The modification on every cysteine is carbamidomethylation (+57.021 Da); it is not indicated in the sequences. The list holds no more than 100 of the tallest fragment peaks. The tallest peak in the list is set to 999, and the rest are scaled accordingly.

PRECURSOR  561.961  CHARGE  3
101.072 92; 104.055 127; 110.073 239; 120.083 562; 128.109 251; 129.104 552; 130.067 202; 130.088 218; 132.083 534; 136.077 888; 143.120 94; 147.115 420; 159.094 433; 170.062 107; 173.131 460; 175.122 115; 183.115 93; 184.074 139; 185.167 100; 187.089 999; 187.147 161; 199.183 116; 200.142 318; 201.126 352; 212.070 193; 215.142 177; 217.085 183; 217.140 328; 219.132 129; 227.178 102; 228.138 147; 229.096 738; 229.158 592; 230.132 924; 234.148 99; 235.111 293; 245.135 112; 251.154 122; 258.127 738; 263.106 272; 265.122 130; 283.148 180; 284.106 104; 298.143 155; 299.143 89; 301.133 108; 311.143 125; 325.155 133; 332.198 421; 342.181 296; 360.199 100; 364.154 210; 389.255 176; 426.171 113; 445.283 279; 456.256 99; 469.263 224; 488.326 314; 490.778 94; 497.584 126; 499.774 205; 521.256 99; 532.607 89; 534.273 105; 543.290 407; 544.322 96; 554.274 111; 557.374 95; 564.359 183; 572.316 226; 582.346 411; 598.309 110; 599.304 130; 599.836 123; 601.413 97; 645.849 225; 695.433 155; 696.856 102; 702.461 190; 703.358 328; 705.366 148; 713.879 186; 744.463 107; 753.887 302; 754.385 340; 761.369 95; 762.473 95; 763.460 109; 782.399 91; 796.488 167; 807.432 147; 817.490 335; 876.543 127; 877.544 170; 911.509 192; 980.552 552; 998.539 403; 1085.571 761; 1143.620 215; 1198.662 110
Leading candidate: AWNNLSSDTIHIGQK
Match confidence: firm, 99%
Other contenders: nothing close
Mods: none
Molecular formula: C73H114N22O24
Source protein: Peptidoglycan hydrolase (RAK27_15350, A0AAW9KA68)
Neutral mass: 1682.861 Da
Peak annotations: imm Q (101.072), imm H (110.073), y1-H2O (129.104), y1-NH3 (130.088), y1 (147.115), imm W (159.094), a2 (230.132), b2 (258.127), y3 (332.198), NNL internal (342.181), y4 (445.283), y8^2+ (456.256), y9^2+ (499.774), y10^2+ (543.290), y5 (582.346), b5 (599.304), y11^2+ (599.836), y6 (695.433), y13-NH3^2+ (705.366), y13^2+ (713.879), y7 (796.488), y8 (911.509), y9 (998.539), y10 (1085.571), y11 (1198.662)

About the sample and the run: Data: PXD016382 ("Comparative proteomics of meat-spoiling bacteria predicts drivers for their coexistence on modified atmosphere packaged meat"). Sample details: material: bacterial cells; medium: meat simulation medium; time: exponential growth phase. Proteins were cut into peptides with trypsin. MS2 spectra: HCD, acquired on Q Exactive HF-X.